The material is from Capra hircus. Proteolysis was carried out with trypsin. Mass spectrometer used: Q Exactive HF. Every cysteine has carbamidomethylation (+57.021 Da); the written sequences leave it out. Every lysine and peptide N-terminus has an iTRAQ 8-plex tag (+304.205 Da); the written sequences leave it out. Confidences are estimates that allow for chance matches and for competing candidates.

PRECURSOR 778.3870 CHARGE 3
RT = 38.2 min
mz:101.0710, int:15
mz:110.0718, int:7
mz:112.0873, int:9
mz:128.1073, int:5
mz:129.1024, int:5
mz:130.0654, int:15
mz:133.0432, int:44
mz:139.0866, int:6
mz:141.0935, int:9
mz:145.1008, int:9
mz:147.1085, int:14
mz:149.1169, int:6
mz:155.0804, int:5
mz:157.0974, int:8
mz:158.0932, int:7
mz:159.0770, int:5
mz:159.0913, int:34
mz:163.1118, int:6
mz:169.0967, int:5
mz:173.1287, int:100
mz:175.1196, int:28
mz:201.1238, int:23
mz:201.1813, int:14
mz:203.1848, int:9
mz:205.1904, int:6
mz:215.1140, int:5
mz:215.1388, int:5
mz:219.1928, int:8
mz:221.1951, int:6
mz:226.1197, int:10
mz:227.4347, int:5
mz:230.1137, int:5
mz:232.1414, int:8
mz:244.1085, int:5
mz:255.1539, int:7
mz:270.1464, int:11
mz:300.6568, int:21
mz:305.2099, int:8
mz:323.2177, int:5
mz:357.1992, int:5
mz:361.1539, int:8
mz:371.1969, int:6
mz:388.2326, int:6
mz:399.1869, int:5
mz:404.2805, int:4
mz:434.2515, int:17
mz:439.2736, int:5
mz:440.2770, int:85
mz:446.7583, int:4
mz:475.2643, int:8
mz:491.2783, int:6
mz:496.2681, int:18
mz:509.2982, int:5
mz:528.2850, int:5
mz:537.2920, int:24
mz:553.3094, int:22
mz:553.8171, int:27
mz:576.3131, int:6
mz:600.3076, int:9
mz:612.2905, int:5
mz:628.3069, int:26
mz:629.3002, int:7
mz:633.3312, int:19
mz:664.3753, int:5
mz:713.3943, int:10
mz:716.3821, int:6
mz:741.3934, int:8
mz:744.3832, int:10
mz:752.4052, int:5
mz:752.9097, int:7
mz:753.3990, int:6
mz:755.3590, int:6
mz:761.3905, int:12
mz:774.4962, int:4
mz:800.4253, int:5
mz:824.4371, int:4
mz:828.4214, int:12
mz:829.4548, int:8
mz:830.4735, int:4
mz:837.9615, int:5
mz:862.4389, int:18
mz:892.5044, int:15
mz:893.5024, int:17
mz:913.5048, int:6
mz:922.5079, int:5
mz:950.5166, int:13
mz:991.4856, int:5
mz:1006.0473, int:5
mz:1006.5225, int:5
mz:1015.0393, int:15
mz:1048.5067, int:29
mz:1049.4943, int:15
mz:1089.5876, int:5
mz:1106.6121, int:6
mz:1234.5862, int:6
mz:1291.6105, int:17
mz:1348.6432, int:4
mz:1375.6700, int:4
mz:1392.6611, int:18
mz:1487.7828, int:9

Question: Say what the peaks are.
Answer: [(175.1196, "y(1)+"), (232.1414, "y(2)+"), (388.2326, "y(4)+"), (475.2643, "y(5)+"), (576.3131, "y(6)+"), (633.3312, "y(7)+"), (761.3905, "y(8)+"), (862.4389, "y(9)+"), (991.4856, "y(10)+"), (1048.5067, "y(11)+"), (1234.5862, "y(12)+"), (1291.6105, "y(13)+"), (1392.6611, "y(14)+"), (828.4214, "b(4)+"), (158.0932, "y(1)-NH3+"), (215.1140, "y(2)-NH3+"), (101.0710, "immonium Q"), (112.0873, "immonium R-NH3"), (133.0432, "immonium C(cam)"), (159.0913, "immonium W")]

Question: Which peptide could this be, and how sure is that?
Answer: TVCYITGWGETQGTSGVGR
ID confidence: high

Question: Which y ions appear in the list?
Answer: y1, y2, y4, y5, y6, y7, y8, y9, y10, y11, y12, y13 and y14.

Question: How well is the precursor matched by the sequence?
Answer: By calculation the m/z is 778.3881, which means an error of -1.4 ppm.

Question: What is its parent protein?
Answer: Plasminogen (PLG, A0A452E7A0), residues 703 to 721.